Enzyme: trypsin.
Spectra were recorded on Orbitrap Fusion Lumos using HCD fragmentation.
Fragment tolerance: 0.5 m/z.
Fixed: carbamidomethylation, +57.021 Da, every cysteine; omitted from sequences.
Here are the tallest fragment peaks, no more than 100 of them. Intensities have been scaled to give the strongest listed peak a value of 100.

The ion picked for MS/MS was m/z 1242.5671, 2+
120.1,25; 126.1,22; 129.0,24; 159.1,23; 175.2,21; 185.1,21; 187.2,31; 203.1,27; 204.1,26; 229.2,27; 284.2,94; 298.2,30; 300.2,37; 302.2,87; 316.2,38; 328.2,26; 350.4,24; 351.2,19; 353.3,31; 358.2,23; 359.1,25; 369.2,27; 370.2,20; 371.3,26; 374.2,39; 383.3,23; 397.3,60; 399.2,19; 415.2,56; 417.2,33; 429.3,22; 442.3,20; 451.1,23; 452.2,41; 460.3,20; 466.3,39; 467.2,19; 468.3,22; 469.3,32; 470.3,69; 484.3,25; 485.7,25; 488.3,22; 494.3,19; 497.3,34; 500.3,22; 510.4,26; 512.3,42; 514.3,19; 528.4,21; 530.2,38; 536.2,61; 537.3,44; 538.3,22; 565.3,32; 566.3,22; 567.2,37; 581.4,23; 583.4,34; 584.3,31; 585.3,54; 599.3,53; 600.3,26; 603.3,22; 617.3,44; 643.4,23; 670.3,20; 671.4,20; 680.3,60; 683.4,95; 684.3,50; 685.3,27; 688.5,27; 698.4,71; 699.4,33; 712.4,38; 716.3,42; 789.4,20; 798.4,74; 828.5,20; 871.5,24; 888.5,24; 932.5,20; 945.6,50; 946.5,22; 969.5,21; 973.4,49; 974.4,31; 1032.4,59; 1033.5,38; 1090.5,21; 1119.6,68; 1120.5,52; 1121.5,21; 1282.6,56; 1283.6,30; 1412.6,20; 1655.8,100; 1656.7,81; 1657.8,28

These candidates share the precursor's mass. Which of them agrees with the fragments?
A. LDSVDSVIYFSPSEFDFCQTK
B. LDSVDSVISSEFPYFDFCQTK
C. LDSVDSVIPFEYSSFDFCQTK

Selected: C, LDSVDSVIPFEYSSFDFCQTK. b and y ion matches: 12 for A, 12 for B and 15 for C.

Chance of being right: 99%
Peak labels:
120.1 F immonium
229.2 b2
298.2 b3-H2O
316.2 b3
358.2 y3-H2O
359.1 y3-NH3
397.3 b4-H2O
415.2 b4
512.3 b5-H2O
530.2 b5
536.2 y4
599.3 b6-H2O
600.3 b6-H2O 13C
617.3 b6
683.4 y5
684.3 y5 13C
688.5 a7
698.4 b7-H2O
699.4 b7-H2O 13C
716.3 b7
798.4 y6
828.5 y13++
945.6 y7
946.5 y7 13C
1032.4 y8
1033.5 y8 13C
1119.6 y9
1120.5 y9 13C
1282.6 y10
1283.6 y10 13C
1655.8 y13
1656.7 y13 13C